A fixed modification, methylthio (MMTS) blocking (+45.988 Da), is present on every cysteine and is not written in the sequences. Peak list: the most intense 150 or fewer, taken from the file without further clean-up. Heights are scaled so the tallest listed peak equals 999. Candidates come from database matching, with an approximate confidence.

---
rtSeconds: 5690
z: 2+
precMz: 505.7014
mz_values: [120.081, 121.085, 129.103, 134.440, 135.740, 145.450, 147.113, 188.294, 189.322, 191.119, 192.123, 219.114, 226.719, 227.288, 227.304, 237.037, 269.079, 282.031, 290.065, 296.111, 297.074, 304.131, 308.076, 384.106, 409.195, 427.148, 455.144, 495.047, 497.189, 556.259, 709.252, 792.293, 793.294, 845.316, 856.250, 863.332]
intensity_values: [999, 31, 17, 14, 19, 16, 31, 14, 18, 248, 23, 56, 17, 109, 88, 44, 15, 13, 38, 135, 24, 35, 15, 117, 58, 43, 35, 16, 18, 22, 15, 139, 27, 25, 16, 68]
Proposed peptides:
- FASCFICK (99%)
Chemical formula: C44H67N9O10S4
Mass error: -1.1 ppm
Measured neutral mass: 1009.388 Da
Peaks accounted for:
- 120.081: F immonium
- 121.085: F immonium 13C
- 129.103: y1-18
- 147.113: y1
- 191.119: a2
- 192.123: a2 13C
- 219.114: b2
- 237.037: int SC
- 269.079: int CF-28
- 290.065: int ASC-18
- 296.111: y2
- 297.074: int CF
- 308.076: int ASC
- 384.106: int SCF
- 409.195: y3
- 427.148: a4
- 455.144: b4
- 497.189: precursor-17^2
- 556.259: y4
- 792.293: y6
- 793.294: y6 13C
- 845.316: y7-18
- 863.332: y7

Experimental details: Taxonomy: Arabidopsis thaliana. Conditions of this sample: strain: Col-0; material: seedlings, 7-day-old; extract: streptavidin pull-down of biotinylated proteins, on-bead trypsin digest. Peptides were produced with trypsin as the protease. The measurements used Orbitrap Exploris 480 as the mass spectrometer and HCD for fragmentation.